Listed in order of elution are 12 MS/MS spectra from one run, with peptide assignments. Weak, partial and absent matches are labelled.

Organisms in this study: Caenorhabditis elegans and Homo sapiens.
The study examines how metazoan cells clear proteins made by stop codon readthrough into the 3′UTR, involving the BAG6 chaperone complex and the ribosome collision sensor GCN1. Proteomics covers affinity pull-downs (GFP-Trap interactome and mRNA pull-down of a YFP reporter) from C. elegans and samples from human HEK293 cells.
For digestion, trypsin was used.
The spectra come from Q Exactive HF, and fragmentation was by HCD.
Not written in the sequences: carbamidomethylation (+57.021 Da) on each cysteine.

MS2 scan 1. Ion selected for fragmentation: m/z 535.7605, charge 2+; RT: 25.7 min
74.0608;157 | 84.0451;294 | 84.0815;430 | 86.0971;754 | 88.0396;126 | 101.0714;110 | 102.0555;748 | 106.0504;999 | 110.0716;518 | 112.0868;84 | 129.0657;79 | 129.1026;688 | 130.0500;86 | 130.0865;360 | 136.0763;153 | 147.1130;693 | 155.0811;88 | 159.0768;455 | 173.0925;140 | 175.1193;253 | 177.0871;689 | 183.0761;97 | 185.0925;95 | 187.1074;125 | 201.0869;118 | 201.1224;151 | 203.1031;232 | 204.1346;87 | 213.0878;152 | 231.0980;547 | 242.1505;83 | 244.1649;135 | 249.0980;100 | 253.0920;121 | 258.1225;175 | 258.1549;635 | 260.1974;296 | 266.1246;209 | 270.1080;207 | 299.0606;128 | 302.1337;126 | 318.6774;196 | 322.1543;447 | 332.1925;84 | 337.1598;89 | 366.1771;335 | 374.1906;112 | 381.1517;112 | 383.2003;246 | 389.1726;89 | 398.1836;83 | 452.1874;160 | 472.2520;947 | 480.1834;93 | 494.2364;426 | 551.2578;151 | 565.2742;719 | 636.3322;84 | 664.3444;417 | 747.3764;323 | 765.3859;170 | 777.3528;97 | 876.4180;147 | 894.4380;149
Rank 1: IDHQAVTEAS
Match probability: 0.99
PTMs: none; Elemental formula: C44H71N13O18; Neutral mass: 1069.506 Da; Cleavage: one end was not made by the enzyme
Assignments:
106.0504	y1
177.0871	y2
366.1771	b3
494.2364	b4
565.2742	b5
664.3444	b6
765.3859	b7
383.2003	b7(2+)
894.4380	b8
88.0396	y1-H2O
159.0768	y2-H2O
389.1726	y4-H2O
747.3764	b7-H2O
374.1906	b7-H2O(2+)
876.4180	b8-H2O
201.1224	a2
302.1337	int. TEA
337.1598	int. HQA
381.1517	int. DHQ
452.1874	int. DHQA
74.0608	imm(T)
84.0451	imm(E-H2O)
86.0971	imm(L/I)
101.0714	imm(Q)
102.0555	imm(E)
110.0716	imm(H)

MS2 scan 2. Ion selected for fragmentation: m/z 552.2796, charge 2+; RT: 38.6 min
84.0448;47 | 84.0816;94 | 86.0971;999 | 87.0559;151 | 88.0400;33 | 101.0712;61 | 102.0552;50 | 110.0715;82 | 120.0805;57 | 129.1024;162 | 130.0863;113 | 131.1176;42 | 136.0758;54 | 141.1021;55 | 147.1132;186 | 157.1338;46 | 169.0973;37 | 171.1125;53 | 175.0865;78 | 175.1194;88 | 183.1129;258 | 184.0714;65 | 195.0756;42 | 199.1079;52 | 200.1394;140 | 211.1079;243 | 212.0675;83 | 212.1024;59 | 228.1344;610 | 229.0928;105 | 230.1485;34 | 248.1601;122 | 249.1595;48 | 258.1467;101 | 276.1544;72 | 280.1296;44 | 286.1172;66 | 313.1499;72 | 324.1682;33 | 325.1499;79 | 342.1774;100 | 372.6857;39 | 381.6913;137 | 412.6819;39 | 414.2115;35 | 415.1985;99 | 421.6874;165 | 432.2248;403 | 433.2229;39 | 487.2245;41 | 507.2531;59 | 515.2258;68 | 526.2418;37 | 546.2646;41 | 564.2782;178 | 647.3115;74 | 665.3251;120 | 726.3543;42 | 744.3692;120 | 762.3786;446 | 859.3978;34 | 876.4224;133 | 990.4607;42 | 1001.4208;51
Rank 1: LNNPTGGW[+15.9949]TK
Match probability: 0.75
Neutral mass: 1102.545 Da
Assignments:
147.1132	y1
248.1601	y2
507.2531	y4
564.2782	y5
665.3251	y6
762.3786	y7
381.6913	y7(2+)
876.4224	y8
990.4607	y9
228.1344	b2
342.1774	b3
129.1024	y1-H2O
130.0863	y1-NH3
230.1485	y2-H2O
432.2248	y3-H2O
546.2646	y5-H2O
647.3115	y6-H2O
744.3692	y7-H2O
372.6857	y7-H2O(2+)
859.3978	y8-NH3
487.2245	y9-NH3(2+)
211.1079	b2-NH3
324.1682	b3-H2O
325.1499	b3-NH3
200.1394	a2
171.1125	int. PT-CO
199.1079	int. PT
212.1024	int. NP
229.0928	int. NN
313.1499	int. NPT
515.2258	int. PTGGW[+15.9949]
84.0816	imm(K-NH3)
86.0971	imm(L/I)
87.0559	imm(N)

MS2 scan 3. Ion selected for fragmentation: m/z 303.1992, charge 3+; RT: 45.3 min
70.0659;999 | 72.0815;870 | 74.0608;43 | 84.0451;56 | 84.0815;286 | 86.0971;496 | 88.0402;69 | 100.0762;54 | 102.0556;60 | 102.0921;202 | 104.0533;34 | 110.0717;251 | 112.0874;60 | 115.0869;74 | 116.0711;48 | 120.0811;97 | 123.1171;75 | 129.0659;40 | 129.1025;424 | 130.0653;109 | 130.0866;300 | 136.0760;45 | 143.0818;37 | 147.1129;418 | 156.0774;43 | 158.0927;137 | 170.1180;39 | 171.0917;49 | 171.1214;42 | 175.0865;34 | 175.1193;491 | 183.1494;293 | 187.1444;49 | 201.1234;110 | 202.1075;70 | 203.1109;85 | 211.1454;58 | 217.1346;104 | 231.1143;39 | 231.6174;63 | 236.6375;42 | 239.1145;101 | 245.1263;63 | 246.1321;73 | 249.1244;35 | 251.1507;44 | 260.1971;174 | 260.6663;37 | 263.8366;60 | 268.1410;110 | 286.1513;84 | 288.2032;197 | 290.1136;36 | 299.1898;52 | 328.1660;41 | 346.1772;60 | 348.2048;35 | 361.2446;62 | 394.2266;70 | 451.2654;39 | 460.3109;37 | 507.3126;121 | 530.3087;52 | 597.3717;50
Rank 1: VPLHTVIK with an M+1 precursor
Match probability: 0.90
PTMs: none; Elemental formula: C43H75N11O10; Neutral mass: 906.576 Da (M+1 peak)
Assignments:
147.1129	y1
74.0608	y1(2+)
260.1971	y2
460.3109	y4
597.3717	y5
299.1898	y5(2+)
129.1025	y1-H2O
130.0866	y1-NH3
530.3087	b5-H2O
183.1494	int. PL-CO
201.1234	int. TV
211.1454	int. PL
239.1145	int. HT
251.1507	int. LH
348.2048	int. PLH
451.2654	int. LHTV
70.0659	imm(P)
72.0815	imm(V)
84.0815	imm(K-NH3)
86.0971	imm(L/I)
110.0717	imm(H)

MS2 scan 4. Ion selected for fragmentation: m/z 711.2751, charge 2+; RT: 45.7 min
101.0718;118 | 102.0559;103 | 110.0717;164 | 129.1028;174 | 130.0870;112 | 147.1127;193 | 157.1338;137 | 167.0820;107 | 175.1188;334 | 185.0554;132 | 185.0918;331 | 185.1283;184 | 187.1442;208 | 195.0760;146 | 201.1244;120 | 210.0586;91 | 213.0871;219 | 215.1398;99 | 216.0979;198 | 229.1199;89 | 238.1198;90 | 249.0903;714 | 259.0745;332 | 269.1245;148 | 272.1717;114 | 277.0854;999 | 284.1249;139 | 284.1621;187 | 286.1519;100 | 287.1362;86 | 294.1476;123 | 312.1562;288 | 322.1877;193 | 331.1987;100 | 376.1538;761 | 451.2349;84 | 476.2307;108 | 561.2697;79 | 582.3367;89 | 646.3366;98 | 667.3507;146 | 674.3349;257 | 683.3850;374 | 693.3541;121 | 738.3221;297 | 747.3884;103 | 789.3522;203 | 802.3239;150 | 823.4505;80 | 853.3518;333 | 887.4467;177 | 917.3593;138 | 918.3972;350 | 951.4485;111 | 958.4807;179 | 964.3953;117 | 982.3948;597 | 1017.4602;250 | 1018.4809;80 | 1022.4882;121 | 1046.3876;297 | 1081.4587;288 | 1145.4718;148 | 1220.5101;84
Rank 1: M[+15.9949]EVEDGM[+31.9898]MEFR
Match probability: 0.45
Other candidates: M[+15.9949]EVEDGMM[+31.9898]EFR (confidence 0.45)
Same sequence; the site is what is uncertain.
Neutral mass: 1420.536 Da
Assignments for the leading candidate:
175.1188	y1
322.1877	y2
451.2349	y3
802.3239	y6
917.3593	y7
1046.3876	y8
1145.4718	y9
277.0854	b2
376.1538	b3
213.0871	b2-CH4SO
259.0745	b2-H2O
312.1562	b3-CH4SO
249.0903	a2
102.0559	imm(E)

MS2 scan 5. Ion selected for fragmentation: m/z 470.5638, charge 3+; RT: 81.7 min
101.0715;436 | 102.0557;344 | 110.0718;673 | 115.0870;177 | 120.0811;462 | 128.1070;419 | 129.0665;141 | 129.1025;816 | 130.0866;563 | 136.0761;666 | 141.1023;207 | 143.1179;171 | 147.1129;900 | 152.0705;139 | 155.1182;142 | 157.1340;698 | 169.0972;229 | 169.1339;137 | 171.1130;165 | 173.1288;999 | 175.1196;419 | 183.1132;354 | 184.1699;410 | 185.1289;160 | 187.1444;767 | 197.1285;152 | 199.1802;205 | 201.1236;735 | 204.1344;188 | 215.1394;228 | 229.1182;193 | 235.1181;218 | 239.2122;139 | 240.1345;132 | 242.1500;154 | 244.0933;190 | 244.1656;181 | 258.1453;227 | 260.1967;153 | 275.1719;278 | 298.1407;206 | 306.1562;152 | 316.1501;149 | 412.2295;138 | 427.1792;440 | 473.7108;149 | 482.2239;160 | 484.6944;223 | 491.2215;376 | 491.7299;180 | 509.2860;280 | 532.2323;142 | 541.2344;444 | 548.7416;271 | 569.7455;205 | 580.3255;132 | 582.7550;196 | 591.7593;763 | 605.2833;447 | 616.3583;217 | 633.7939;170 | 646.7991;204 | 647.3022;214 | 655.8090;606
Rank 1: VTLDSLYAPHAGK with a calcium ion in place of two protons (+37.947 Da); the site is not settled
Match probability: 0.90
Neutral mass: 1408.670 Da
Assignments:
147.1129	y1
204.1344	y2
275.1719	y3
412.2295	y4
509.2860	y5
580.3255	y6
548.7416	y10(2+)
605.2833	y11(2+)
655.8090	y12(2+)
201.1236	b2
129.1025	y1-H2O
130.0866	y1-NH3
258.1453	y3-NH3
646.7991	y12-H2O(2+)
183.1132	b2-H2O
173.1288	a2
306.1562	int. APH
110.0718	imm(H)
136.0761	imm(Y)
647.3022	y12-H2O(2+)+i

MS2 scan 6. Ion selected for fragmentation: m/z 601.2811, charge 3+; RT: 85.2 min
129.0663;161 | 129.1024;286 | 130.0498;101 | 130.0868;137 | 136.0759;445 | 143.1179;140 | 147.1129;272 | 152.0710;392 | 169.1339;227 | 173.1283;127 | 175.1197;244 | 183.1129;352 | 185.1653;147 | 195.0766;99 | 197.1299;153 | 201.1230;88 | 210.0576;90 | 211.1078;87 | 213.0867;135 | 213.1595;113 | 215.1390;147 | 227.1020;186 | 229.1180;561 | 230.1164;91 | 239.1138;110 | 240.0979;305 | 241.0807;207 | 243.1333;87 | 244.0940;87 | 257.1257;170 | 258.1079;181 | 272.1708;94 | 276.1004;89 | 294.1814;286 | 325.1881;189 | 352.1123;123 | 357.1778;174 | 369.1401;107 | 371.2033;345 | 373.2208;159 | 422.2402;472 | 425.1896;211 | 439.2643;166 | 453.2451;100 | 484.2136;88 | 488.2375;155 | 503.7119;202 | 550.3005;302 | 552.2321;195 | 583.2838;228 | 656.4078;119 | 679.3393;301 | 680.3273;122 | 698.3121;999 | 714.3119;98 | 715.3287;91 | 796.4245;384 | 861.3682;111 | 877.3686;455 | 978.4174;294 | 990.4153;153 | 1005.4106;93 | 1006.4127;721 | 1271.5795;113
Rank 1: not identified
Neutral mass: 1800.821 Da

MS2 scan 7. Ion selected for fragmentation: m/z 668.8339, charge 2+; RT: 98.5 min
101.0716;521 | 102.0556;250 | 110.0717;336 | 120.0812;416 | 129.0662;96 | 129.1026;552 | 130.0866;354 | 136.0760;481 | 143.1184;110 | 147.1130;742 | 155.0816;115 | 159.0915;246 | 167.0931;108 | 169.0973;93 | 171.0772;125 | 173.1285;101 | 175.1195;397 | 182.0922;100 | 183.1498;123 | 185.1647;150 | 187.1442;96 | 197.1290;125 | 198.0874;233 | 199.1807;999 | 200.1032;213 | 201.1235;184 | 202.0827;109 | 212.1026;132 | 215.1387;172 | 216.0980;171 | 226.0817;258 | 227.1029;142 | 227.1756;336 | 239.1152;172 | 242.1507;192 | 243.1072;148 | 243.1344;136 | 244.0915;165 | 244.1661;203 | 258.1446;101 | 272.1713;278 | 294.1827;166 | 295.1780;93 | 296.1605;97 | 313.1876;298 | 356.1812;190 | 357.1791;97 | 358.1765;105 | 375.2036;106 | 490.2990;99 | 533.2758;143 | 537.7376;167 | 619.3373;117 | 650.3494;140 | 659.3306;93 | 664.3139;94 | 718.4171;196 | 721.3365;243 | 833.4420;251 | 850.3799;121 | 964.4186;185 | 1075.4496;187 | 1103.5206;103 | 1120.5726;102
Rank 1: QSTWDVETLTR with an M+1 precursor
Match probability: 0.99
PTMs: none; Elemental formula: C57H90N16O21; Neutral mass: 1335.653 Da (M+1 peak)
Assignments:
175.1195	y1
490.2990	y4
619.3373	y5
718.4171	y6
833.4420	y7
1120.5726	y9
216.0980	b2
1103.5206	y9-NH3
198.0874	b2-H2O
101.0716	a1
659.3306	parent-H2O(2+)
102.0556	imm(E)
159.0915	imm(W)

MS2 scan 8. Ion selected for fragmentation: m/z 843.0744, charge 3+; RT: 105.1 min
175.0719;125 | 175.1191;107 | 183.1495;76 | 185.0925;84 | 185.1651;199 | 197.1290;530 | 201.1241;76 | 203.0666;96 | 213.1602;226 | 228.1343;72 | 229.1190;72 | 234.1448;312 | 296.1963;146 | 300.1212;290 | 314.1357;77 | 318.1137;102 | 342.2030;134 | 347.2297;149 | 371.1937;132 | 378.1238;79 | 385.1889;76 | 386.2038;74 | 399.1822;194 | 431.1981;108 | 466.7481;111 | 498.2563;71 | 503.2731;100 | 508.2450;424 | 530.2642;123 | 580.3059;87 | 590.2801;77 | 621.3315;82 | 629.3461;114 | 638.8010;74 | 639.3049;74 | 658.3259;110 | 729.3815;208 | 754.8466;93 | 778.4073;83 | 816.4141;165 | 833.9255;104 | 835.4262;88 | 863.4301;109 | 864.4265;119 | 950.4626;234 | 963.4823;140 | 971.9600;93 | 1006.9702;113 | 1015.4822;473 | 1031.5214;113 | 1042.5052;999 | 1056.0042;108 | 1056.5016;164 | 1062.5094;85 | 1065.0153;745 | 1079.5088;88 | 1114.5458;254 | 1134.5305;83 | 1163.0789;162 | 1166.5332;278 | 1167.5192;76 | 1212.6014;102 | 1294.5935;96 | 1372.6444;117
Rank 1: SDPVVSYRETVQSESN[+0.9840]QICLSK
Match probability: 0.50
Other candidates: SDPVVSYRETVQSESNQ[+0.9840]ICLSK (confidence 0.25)
Same sequence; the site is what is uncertain.
Neutral mass: 2526.201 Da
Assignments for the leading candidate:
234.1448	y2
347.2297	y3
863.4301	y7
950.4626	y8
1079.5088	y9
1166.5332	y10
1294.5935	y11
971.9600	y16(2+)
1015.4822	y17(2+)
1065.0153	y18(2+)
1114.5458	y19(2+)
1163.0789	y20(2+)
203.0666	b2
300.1212	b3
399.1822	b4
498.2563	b5
1134.5305	b10
638.8010	y11-H2O(2+)
1006.9702	y17-NH3(2+)
1056.0042	y18-H2O(2+)
1056.5016	y18-NH3(2+)
508.2450	b9-H2O(2+)
175.0719	a2
371.1937	a4
197.1290	int. PV
201.1241	int. TV
228.1343	int. VQ
296.1963	int. PVV
639.3049	y11-H2O(2+)+i
864.4265	y7+i

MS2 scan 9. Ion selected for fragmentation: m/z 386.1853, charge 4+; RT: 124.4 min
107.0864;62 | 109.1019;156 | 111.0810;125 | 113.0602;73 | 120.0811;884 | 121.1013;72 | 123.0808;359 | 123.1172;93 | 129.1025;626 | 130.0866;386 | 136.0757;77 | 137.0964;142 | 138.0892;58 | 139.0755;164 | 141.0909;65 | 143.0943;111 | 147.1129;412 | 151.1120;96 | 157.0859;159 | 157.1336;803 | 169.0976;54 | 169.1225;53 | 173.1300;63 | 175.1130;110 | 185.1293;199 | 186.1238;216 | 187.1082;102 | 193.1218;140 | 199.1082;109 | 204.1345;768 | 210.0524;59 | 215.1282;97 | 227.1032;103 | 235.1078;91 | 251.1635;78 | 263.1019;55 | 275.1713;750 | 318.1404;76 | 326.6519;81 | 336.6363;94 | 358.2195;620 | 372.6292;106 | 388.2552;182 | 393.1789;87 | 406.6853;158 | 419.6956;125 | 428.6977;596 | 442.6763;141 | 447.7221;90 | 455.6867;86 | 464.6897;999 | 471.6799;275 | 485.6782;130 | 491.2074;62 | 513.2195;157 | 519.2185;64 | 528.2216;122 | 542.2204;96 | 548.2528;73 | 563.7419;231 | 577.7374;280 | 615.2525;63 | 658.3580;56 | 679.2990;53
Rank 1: AIFDNITDPELAGK + a calcium ion in place of two protons (+37.947 Da) (site open)
Match probability: 0.90
Neutral mass: 1540.712 Da
Assignments:
147.1129	y1
204.1345	y2
275.1713	y3
138.0892	y3(2+)
388.2552	y4
326.6519	y6(2+)
548.2528	y10(2+)
679.2990	y12(2+)
185.1293	b2
129.1025	y1-H2O
130.0866	y1-NH3
186.1238	y2-H2O
187.1082	y2-NH3
318.1404	y6-NH3(2+)
157.1336	a2
120.0811	imm(F)

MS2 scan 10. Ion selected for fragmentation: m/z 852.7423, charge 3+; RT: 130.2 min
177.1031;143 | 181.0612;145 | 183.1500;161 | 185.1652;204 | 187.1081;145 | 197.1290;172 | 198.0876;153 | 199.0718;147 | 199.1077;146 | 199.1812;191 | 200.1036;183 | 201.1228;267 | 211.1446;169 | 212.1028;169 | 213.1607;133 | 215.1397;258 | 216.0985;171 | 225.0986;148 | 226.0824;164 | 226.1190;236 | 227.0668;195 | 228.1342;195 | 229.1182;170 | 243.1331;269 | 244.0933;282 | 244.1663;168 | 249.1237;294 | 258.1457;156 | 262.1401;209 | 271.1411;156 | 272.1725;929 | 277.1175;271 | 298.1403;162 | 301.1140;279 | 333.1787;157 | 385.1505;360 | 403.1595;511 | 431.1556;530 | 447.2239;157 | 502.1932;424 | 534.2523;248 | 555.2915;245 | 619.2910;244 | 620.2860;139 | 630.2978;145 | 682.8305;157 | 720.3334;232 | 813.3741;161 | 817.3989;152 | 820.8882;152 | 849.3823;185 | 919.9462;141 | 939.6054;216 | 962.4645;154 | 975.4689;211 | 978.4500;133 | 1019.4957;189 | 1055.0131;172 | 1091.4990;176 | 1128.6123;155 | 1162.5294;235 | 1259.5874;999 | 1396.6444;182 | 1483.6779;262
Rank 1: QN[+0.9840]GFAAQIEISHPAEIEWSNADK
Match probability: 0.99
PTMs: deamidation on N2; Elemental formula: C112H166N30O39; Neutral mass: 2555.205 Da
Assignments:
262.1401	y2
333.1787	y3
447.2239	y4
534.2523	y5
720.3334	y6
849.3823	y7
962.4645	y8
1091.4990	y9
1162.5294	y10
1259.5874	y11
630.2978	y11(2+)
1396.6444	y12
1483.6779	y13
919.9462	y16(2+)
1019.4957	y18(2+)
1055.0131	y19(2+)
244.0933	b2
301.1140	b3
975.4689	y17-NH3(2+)
226.0824	b2-H2O
227.0668	b2-NH3
431.1556	b4-NH3
502.1932	b5-NH3
216.0985	a2
200.1036	int. AQ
201.1228	int. IS
215.1397	int. IE-CO
225.0986	int. SH
243.1331	int. IE
271.1411	int. AAQ
298.1403	int. PAE
385.1505	int. EWS-H2O
403.1595	int. EWS

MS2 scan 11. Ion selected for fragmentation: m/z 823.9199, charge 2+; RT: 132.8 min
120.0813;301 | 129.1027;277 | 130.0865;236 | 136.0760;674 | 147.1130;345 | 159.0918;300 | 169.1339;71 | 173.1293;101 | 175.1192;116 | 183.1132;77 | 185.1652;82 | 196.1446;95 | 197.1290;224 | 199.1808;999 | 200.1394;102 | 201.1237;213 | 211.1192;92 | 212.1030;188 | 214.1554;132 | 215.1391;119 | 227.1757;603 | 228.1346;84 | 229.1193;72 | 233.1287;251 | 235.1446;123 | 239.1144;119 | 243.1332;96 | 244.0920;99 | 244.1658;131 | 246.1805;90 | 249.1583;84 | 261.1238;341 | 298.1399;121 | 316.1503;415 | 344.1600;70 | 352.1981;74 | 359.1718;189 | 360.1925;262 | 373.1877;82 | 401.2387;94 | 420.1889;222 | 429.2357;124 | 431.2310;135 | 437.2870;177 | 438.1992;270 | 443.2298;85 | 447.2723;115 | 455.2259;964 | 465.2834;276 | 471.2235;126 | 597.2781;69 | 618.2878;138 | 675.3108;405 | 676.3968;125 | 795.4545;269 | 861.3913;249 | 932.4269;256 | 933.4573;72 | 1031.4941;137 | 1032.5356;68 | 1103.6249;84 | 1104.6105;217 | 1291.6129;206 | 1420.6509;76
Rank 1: IIEPYVAWGYPN[-17.0265]NK
Match probability: 0.35
Other candidates: IIEPYVAWGYPNN[-17.0265]K (confidence 0.35)
Same sequence; the site is what is uncertain.
Neutral mass: 1645.825 Da
Assignments for the leading candidate:
147.1130	y1
455.2259	y4
618.2878	y5
675.3108	y6
861.3913	y7
932.4269	y8
1031.4941	y9
1291.6129	y11
1420.6509	y12
227.1757	b2
129.1027	y1-H2O
130.0865	y1-NH3
438.1992	y4-NH3
199.1808	a2
215.1391	int. IE-CO
233.1287	int. PY-CO
243.1332	int. IE
261.1238	int. PY
360.1925	int. PYV
431.2310	int. PYVA
136.0760	imm(Y)
159.0918	imm(W)

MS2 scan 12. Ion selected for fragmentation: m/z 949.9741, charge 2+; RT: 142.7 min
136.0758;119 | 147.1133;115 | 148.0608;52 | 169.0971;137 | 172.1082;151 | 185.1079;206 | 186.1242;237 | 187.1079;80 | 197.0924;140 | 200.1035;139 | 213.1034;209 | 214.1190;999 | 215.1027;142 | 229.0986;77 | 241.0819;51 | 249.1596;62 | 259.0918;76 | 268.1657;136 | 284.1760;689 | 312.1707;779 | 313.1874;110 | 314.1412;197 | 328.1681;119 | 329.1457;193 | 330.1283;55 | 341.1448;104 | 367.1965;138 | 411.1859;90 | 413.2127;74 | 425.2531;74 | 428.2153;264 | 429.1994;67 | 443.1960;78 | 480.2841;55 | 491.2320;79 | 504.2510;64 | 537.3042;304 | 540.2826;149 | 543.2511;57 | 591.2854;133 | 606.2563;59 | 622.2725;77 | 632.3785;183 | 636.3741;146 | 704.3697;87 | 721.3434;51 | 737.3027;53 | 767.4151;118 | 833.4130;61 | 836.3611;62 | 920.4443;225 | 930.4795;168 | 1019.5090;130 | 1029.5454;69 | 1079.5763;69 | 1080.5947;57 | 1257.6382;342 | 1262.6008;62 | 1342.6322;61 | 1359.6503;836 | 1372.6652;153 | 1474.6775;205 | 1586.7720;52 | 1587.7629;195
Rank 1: [+26.0157]-VWLDPNEVSEISGANSR
Match probability: 0.85
PTMs: an acetaldehyde adduct on the N-terminus; Neutral mass: 1897.934 Da
Assignments:
504.2510	y5
591.2854	y6
704.3697	y7
833.4130	y8
920.4443	y9
1019.5090	y10
1262.6008	y12
1359.6503	y13
1474.6775	y14
1587.7629	y15
312.1707	b2
425.2531	b3
540.2826	b4
1342.6322	y13-NH3
284.1760	a2
341.1448	int. PNE